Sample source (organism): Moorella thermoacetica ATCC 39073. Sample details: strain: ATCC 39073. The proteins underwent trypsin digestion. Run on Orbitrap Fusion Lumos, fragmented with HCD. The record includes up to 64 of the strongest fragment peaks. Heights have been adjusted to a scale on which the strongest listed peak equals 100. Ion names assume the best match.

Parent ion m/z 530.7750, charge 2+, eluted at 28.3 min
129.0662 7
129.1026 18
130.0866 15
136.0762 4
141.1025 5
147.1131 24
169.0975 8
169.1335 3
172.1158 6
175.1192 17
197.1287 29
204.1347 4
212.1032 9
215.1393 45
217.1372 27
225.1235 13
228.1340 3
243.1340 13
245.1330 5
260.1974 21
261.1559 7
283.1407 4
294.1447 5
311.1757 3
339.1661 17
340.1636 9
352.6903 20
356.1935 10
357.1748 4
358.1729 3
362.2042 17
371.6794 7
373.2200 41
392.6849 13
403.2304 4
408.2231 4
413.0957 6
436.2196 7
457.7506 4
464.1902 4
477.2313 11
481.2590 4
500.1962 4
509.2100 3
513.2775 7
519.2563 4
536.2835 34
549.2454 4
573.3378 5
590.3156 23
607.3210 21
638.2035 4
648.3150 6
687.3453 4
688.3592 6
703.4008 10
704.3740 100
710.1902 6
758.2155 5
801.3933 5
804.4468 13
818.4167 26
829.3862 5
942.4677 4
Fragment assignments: 175.12 y1+, 373.22 y3+, 536.28 y4+, 607.32 y5+, 704.37 y6+, 352.69 y6++, 818.42 y7+, 243.13 b2+, 357.17 b3+, 356.19 y3-NH3+, 519.26 y4-NH3+, 687.35 y6-NH3+, 801.39 y7-NH3+, 225.12 b2-H2O+, 339.17 b3-H2O+, 436.22 b4-H2O+, 215.14 a2+, 141.10 int(PA-CO), 169.10 int(PA), 212.10 int(NP), 228.13 int(LN), 283.14 int(NPA), 136.08 immonium Y
Candidate: ELNPAYPTR (almost certain, 99%)
PTMs: none | Chemical formula: C47H73N13O15 | Precursor error: +0.5 ppm | Intensity explained: 53% | Precursor neutral mass: 1059.535 Da